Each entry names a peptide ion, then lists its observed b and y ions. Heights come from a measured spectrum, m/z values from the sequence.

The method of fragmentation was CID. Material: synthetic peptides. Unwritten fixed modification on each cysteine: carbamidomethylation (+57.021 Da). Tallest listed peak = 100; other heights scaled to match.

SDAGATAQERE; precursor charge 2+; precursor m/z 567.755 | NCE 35
203.066 | 9 = b2 / 274.103 | 9 = b3
304.162 | 19 = y2 / 331.125 | 6 = b4
402.162 | 40 = b5 / 402.696 | 6 = y7++
431.207 | 11 = y8++ / 433.204 | 27 = y3
466.725 | 71 = y9++ / 494.228 | 100 = b10++
503.210 | 39 = b6 / 524.239 | 26 = y10++
561.263 | 39 = y4 / 632.300 | 45 = y5
702.305 | 12 = b8 / 733.348 | 91 = y6
804.385 | 16 = y7 / 831.348 | 6 = b9
861.406 | 21 = y8 / 932.443 | 11 = y9
987.449 | 15 = b10

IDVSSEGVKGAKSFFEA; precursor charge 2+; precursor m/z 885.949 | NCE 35
328.187 | 2 = b3 / 366.166 | 3 = y3
415.219 | 3 = b4 / 492.761 | 2 = y9++
502.251 | 2 = b5 / 513.234 | 2 = y4
542.295 | 1 = y10++ / 570.806 | 2 = y11++
586.320 | 3 = b12++ / 600.266 | 3 = y5
629.836 | 4 = b13++ / 631.293 | 5 = b6
635.327 | 2 = y12++ / 678.843 | 6 = y13++
688.315 | 6 = b7 / 703.370 | 5 = b14++
722.359 | 16 = y14++ / 728.361 | 13 = y6
771.894 | 100 = y15++ / 776.904 | 11 = b15++
787.383 | 16 = b8 / 799.398 | 9 = y7
829.407 | 11 = y16++ / 841.425 | 62 = b16++
856.420 | 32 = y8 / 915.478 | 3 = b9
972.500 | 5 = b10 / 984.515 | 26 = y9
1043.537 | 20 = b11 / 1083.583 | 6 = y10
1140.605 | 25 = y11 / 1171.632 | 20 = b12
1258.664 | 4 = b13 / 1269.647 | 5 = y12
1356.679 | 6 = y13 / 1405.732 | 7 = b14
1443.711 | 4 = y14 / 1552.801 | 3 = b15

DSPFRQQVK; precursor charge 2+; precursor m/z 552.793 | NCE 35
246.181 | 2 = y2 / 329.703 | 2 = y5++
430.206 | 2 = b7++ / 451.764 | 30 = y7++
479.741 | 3 = b8++ / 495.280 | 100 = y8++
502.298 | 1 = y4 / 603.289 | 1 = b5
658.399 | 2 = y5 / 731.347 | 1 = b6
805.468 | 1 = y6 / 859.406 | 6 = b7
902.521 | 2 = y7 / 958.474 | 11 = b8

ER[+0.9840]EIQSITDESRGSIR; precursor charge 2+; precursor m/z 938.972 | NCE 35
416.178 | 1 = b3 / 432.257 | 9 = y4
460.233 | 1 = y8++ / 510.757 | 2 = y9++
529.262 | 3 = b4 / 588.358 | 2 = y5
601.780 | 2 = b10++ / 657.320 | 4 = b5
674.844 | 4 = y12++ / 675.390 | 29 = y6
731.386 | 41 = y13++ / 744.352 | 6 = b6
751.858 | 3 = b13++ / 795.374 | 2 = b14++
795.908 | 93 = y14++ / 804.432 | 100 = y7
874.450 | 49 = y15++ / 919.459 | 17 = y8
1020.507 | 5 = y9 / 1073.511 | 16 = b9
1202.554 | 2 = b10 / 1220.623 | 1 = y11
1445.687 | 3 = b12 / 1461.766 | 1 = y13
1502.708 | 1 = b13 / 1590.808 | 2 = y14
1702.824 | 2 = b15

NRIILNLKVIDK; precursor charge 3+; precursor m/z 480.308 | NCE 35
147.113 | 10 = y1 / 249.163 | 4 = b4++
262.140 | 35 = y2 / 271.151 | 4 = b2
301.697 | 3 = y5++ / 305.705 | 4 = b5++
358.239 | 19 = y6++ / 362.727 | 6 = b6++
375.224 | 36 = y3 / 384.235 | 11 = b3
415.261 | 42 = y7++ / 419.269 | 6 = b7++
471.803 | 64 = y8++ / 474.292 | 100 = y4
497.319 | 12 = b4 / 528.345 | 3 = y9++
532.851 | 19 = b9++ / 584.887 | 3 = y10++
589.393 | 29 = b10++ / 602.387 | 65 = y5
610.404 | 57 = b5 / 646.906 | 50 = b11++
662.937 | 24 = y11++ / 715.471 | 7 = y6
724.446 | 17 = b6 / 829.514 | 8 = y7
837.531 | 8 = b7 / 965.625 | 3 = b8

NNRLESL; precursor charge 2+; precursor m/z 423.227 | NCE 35
132.102 | 12 = y1 / 219.134 | 68 = y2
229.093 | 6 = b2 / 314.164 | 4 = b5++
348.177 | 11 = y3 / 357.680 | 20 = b6++
366.206 | 6 = y6++ / 385.194 | 12 = b3
461.261 | 6 = y4 / 498.278 | 17 = b4
617.362 | 12 = y5 / 627.321 | 100 = b5
714.353 | 33 = b6 / 731.405 | 10 = y6

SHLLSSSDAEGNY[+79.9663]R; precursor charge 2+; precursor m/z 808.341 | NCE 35
225.098 | 1 = b2 / 338.182 | 75 = b3
356.685 | 1 = b7++ / 418.149 | 6 = y2
449.717 | 1 = b9++ / 451.266 | 38 = b4
452.663 | 10 = y7++ / 496.179 | 2 = y8++
514.238 | 2 = b10++ / 532.192 | 6 = y3
538.298 | 17 = b5 / 539.695 | 6 = y9++
583.211 | 4 = y10++ / 589.213 | 51 = y4
599.770 | 3 = b12++ / 625.330 | 9 = b6
639.754 | 1 = y11++ / 696.296 | 7 = y12++
712.362 | 8 = b7 / 718.256 | 10 = y5
721.285 | 2 = b13++ / 764.825 | 14 = y13++
789.293 | 56 = y6 / 827.389 | 27 = b8
898.427 | 13 = b9 / 904.320 | 19 = y7
991.352 | 32 = y8 / 1027.469 | 30 = b10
1078.384 | 50 = y9 / 1084.491 | 4 = b11
1165.416 | 100 = y10 / 1198.533 | 4 = b12
1278.500 | 57 = y11 / 1391.584 | 40 = y12
1441.563 | 4 = b13

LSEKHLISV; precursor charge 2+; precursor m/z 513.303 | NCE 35
201.123 | 14 = b2 / 205.118 | 54 = y2
318.202 | 7 = y3 / 330.166 | 1 = b3
354.706 | 9 = b6++ / 411.248 | 67 = b7++
413.245 | 12 = y7++ / 431.286 | 6 = y4
454.764 | 69 = b8++ / 456.761 | 37 = y8++
458.261 | 3 = b4 / 568.345 | 8 = y5
595.320 | 5 = b5 / 696.440 | 11 = y6
708.404 | 52 = b6 / 821.488 | 100 = b7
825.483 | 14 = y7 / 908.520 | 2 = b8
912.515 | 6 = y8

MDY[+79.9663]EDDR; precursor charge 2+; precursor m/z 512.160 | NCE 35
175.119 | 24 = y1 / 247.075 | 23 = b2
267.611 | 1 = y4++ / 290.146 | 84 = y2
389.126 | 3 = y5++ / 405.173 | 18 = y3
446.640 | 19 = y6++ / 490.104 | 53 = b3
534.215 | 23 = y4 / 619.147 | 12 = b4
734.174 | 100 = b5 / 777.245 | 99 = y5
849.201 | 18 = b6 / 892.272 | 89 = y6